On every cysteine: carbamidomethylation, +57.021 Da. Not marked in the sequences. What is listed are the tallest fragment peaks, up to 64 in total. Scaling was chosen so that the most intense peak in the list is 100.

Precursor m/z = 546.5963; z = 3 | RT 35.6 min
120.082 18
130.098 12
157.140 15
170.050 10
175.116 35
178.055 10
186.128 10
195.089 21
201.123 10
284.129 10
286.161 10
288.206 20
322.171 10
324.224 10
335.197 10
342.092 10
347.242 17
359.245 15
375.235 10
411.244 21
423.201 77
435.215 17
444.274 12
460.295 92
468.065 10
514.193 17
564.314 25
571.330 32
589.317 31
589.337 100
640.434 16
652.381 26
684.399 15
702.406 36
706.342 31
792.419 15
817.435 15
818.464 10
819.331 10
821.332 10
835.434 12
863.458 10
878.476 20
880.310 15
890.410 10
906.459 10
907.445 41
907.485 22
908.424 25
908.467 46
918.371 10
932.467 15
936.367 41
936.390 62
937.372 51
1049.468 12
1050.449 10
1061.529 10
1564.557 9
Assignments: 175.116 y1 +R | 288.206 y2 +L | 359.245 y3 +A | 460.295 y4 +T | 589.337 y5 +E | 702.406 y6 +L | 817.435 y7 +D | 932.467 y8 +D | 1061.529 y9 +E | 195.089 b2 +GH | 423.201 b4 +VE | 821.332 b8 | 936.367 b9 +D | 1049.468 b10 +L | 571.330 y5-H2O | 286.161 y5-H2O++ | 684.399 y6-H2O | 918.371 b9-H2O
Candidate peptides:
1. GHVEPGEDDLETALR (high, 99%)
PTMs: none; Bond coverage: 11 of 14; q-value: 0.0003; Protein match: Bis(5'-nucleosyl)-tetraphosphatase [asymmetrical] (NUDT2, A0A6D2XUR3); Residues: 43-57; Organism: Pan troglodytes; Observed mass: 1636.767 Da

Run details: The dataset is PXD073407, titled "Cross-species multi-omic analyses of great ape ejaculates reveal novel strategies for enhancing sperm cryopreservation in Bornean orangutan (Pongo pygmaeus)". Species in the dataset: Pan troglodytes and Pongo pygmaeus. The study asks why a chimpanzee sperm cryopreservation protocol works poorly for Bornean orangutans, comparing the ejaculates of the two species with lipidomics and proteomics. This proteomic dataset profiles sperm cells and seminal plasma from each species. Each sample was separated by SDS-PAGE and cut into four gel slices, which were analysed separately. Sample conditions: material: sperm cells. The peptides come from proteins digested with trypsin. Analysis was carried out on Orbitrap Fusion.